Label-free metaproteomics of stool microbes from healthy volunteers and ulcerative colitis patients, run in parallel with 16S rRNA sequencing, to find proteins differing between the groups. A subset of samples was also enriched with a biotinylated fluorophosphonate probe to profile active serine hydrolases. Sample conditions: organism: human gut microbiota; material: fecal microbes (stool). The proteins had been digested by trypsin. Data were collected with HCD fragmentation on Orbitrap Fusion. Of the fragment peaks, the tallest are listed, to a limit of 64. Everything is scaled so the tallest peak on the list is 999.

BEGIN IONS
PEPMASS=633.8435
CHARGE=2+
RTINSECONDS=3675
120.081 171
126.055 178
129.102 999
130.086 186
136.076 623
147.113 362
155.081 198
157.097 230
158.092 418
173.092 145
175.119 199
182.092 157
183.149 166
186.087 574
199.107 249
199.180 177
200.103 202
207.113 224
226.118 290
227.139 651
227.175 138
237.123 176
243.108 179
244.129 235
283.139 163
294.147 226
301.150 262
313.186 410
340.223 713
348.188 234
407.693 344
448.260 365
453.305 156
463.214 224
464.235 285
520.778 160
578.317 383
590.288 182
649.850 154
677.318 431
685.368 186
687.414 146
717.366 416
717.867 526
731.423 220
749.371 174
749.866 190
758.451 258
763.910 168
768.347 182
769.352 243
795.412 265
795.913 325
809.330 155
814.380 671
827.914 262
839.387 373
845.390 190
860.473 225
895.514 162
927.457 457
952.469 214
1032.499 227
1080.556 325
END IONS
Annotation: 129.102: y1-H2O, 340.223: b3, 814.380: y7, 227.139: b2, 927.457: y8, 677.318: y6, 147.113: y1, 407.693: y7^2, 464.235: y8^2, 244.129: y2-NH3, 130.086: y1-NH3, 590.288: y5, 520.778: y9^2, 453.305: b4
Candidates:
* (ac)-ALILHSTNNNK - 0.99
Formula: C54H91N17O18
Calculated mass: 1265.6728 Da
Explained intensity: 32%
Backbone bonds with an ion: 6 of 10
Measured neutral mass: 1265.672 Da
Order not shown by the fragments: A1-L2, T7-N10